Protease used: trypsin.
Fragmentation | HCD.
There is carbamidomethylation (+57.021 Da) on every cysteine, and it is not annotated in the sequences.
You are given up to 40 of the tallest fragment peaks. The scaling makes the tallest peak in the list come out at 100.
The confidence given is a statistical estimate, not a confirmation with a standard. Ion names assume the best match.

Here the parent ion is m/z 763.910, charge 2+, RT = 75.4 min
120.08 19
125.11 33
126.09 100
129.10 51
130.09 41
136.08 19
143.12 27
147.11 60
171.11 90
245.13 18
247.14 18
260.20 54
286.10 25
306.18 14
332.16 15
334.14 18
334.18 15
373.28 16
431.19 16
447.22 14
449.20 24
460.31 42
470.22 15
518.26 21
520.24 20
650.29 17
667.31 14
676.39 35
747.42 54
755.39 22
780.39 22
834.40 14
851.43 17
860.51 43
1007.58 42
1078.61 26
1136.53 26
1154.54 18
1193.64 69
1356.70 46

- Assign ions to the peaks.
  147.11 is y1, 260.20 is y2, 373.28 is y3, 460.31 is y4, 676.39 is y6, 747.42 is y7, 860.51 is y8, 1007.58 is y9, 1078.61 is y10, 1193.64 is y11, 1356.70 is y12, 171.11 is b1, 334.18 is b2, 449.20 is b3, 520.24 is b4, 667.31 is b5, 780.39 is b6, 851.43 is b7, 1154.54 is b10, 129.10 is y1-18, 130.09 is y1-17, 431.19 is b3-18, 650.29 is b5-17, 834.40 is b7-17, 1136.53 is b10-18, 143.12 is a1, 306.18 is a2, 755.39 is parent-17(2+), 334.14 is internal DAF, 447.22 is internal DAFL, 120.08 is imm F, 136.08 is imm Y

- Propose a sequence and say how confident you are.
  [Acetyl]-KYDAFLASESLIK
Chance of being right: 99%

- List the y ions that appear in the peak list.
  y1, y2, y3, y4, y6, y7, y8, y9, y10, y11 and y12.

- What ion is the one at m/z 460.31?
  That's y4 at m/z 460.31, in other words the last 4 residues (SLIK), charge 1+.

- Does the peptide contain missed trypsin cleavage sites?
  1 left uncut: after K1.

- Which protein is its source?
  Large ribosomal subunit protein uL1 (RPL10A, P62906), residues 106 to 118.